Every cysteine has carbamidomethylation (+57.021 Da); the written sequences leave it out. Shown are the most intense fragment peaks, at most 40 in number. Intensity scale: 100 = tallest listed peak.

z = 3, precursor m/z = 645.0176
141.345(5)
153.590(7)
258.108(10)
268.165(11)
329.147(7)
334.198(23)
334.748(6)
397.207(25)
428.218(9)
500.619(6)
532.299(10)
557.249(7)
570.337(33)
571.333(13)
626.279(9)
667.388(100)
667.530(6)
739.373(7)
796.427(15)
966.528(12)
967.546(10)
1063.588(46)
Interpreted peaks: 667.388: y6; 1063.588: y10; 570.337: y5; 397.207: int PGLE; 334.198: y6^2; 796.427: y7; 966.528: y9; 268.165: int IPG; 258.108: b3; 532.299: y10^2; 626.279: b7-H2O; 428.218: b5; 739.373: b8-H2O; 329.147: b4; 557.249: b6
First choice: ADAAVESLIPGLEPPVAQR - near certain, 99%
Modifications: none
Elemental formula: C85H141N23O28
Calculated monoisotopic mass: 1932.0316 Da
Precursor mass error: -0.3 ppm
Share of listed intensity explained: 86%
Backbone bonds with an ion: 9 of 18
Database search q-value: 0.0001
Source protein: AP2-associated protein kinase 1 (Aak1, P0C1X8)
Measured neutral mass: 1932.031 Da

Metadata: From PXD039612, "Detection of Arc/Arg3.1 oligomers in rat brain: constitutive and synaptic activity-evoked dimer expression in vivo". The sample was prepared from Rattus norvegicus. Digestion was done with trypsin. Spectra were acquired by HCD fragmentation; the instrument was Orbitrap Exploris 480.